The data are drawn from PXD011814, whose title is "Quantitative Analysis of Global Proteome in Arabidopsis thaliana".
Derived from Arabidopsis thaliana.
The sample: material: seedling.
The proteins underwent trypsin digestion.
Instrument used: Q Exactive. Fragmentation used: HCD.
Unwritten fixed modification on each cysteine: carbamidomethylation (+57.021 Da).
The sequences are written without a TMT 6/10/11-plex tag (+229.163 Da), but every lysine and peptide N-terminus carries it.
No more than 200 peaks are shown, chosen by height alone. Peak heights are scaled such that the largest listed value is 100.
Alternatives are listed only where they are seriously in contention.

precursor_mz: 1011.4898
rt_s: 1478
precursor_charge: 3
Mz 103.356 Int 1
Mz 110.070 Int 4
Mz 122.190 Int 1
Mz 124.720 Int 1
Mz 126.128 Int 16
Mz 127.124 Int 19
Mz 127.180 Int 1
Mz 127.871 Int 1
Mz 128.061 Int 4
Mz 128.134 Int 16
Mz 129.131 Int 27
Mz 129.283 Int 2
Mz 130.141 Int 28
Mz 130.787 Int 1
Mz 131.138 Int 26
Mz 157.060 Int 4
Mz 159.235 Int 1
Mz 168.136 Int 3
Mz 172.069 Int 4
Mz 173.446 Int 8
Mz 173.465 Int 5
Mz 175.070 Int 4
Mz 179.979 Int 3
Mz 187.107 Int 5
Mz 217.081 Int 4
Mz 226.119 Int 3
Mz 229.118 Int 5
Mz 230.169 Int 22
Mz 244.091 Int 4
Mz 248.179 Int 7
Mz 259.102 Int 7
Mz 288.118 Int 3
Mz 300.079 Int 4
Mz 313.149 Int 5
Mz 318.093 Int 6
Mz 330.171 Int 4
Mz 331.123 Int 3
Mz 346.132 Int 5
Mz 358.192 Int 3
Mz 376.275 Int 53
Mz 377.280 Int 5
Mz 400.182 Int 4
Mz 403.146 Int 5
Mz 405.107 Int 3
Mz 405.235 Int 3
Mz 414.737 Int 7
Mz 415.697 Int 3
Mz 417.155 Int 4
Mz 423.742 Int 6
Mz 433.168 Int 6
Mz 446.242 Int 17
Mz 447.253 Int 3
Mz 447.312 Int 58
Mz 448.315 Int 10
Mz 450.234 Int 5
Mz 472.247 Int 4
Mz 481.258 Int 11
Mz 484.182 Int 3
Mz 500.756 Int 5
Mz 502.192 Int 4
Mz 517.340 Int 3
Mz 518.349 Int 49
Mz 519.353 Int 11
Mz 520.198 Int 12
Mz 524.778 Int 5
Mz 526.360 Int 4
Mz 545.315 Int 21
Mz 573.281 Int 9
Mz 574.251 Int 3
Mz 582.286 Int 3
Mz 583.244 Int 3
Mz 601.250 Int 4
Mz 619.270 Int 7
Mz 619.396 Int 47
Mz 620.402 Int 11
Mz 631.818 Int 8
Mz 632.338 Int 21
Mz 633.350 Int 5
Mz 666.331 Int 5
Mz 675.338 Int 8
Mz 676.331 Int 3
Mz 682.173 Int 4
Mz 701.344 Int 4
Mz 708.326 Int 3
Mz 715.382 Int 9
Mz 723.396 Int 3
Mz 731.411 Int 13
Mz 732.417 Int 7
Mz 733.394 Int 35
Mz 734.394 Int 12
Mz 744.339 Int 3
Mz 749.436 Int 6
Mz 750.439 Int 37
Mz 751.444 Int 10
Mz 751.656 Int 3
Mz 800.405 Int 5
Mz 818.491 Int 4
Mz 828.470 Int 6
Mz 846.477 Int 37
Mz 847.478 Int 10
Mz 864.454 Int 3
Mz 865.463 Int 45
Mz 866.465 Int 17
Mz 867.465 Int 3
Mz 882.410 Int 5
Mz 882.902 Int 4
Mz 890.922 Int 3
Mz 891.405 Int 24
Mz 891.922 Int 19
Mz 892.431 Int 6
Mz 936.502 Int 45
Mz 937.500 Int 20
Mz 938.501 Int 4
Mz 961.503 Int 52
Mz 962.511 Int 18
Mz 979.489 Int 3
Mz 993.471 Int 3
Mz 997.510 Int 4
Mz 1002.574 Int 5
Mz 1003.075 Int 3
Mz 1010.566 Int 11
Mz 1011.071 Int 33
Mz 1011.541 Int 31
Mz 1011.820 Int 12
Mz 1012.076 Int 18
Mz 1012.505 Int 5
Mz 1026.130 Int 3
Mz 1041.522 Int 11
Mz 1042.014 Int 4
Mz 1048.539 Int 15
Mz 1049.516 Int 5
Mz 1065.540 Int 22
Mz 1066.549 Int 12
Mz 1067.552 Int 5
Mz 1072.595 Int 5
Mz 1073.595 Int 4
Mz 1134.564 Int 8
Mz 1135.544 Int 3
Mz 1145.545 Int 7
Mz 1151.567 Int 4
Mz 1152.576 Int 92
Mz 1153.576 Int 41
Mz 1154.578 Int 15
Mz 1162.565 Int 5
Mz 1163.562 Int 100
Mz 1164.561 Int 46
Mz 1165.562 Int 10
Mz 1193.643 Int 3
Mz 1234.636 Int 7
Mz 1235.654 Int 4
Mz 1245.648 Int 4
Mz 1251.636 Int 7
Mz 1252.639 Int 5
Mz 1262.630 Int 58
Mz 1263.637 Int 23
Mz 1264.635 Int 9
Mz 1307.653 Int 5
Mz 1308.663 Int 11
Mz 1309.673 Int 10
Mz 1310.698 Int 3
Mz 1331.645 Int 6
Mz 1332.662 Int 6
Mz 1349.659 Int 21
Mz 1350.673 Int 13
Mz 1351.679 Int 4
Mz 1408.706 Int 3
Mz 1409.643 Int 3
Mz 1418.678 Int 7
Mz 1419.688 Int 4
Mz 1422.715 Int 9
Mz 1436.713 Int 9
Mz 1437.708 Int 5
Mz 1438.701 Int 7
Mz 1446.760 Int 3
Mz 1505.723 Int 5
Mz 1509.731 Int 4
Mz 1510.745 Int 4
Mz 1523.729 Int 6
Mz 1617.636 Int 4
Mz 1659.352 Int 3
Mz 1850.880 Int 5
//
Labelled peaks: y1 376.28, y2 447.31, y3 518.35, y4 619.40, y5 750.44, y6 865.46, y7 936.50, y8 1065.54, y9 1152.58, y10 1251.64, y11 1308.66, y12 1422.72, y13 1509.73, b2 446.24, b3 545.32, b4 632.34, b5 733.39, b6 846.48, b7 961.50, b8 1048.54, b9 1163.56, b10 1262.63, b11 1349.66, b13 1523.73, y9-H2O 1134.56, y9-NH3 1135.54, b5-H2O 715.38, b6-H2O 828.47, b9-H2O 1145.55, b11-H2O 1331.65, b12-H2O 1418.68, b13-H2O 1505.72, a10 1234.64, internal SS-H2O 157.06, internal SS 175.07, internal VS 187.11, internal SE 217.08, internal LD 229.12, internal SNG 259.10, internal SEA 288.12, internal DSD 318.09, internal SSNG 346.13, internal SEAD 403.15, whole tag 230.17, reporter 126.13, reporter 127.12, reporter 128.13, reporter 129.13, reporter 130.14, reporter 131.14, y1 isotope 377.28, y2 isotope 448.32, y3 isotope 519.35, y4 isotope 620.40, b5 isotope 734.39, y5 isotope 751.44, b6 isotope 847.48, y6 isotope 866.47, y6 2nd isotope 867.47, y7 isotope 937.50, y7 2nd isotope 938.50, b7 isotope 962.51, y8 isotope 1066.55, y8 2nd isotope 1067.55, y9 isotope 1153.58, y9 2nd isotope 1154.58, b9 isotope 1164.56, b9 2nd isotope 1165.56, y10 isotope 1252.64, b10 isotope 1263.64, b10 2nd isotope 1264.64, y11 isotope 1309.67, b11 isotope 1350.67, b11 2nd isotope 1351.68, b12-H2O isotope 1419.69, y13 isotope 1510.75
Sequences that fit:
1. TDVSTLDSDVSSSSNGVSEADMTAAK 99%
Modified residues: only the fixed ones
Molecular formula: C117[13C]8H208N30[15N]2O52S
Theoretical neutral mass: 3031.4545 Da
Explained intensity: 71%
Cleavages seen: 23 of 25
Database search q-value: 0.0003
Neutral mass: 3031.448 Da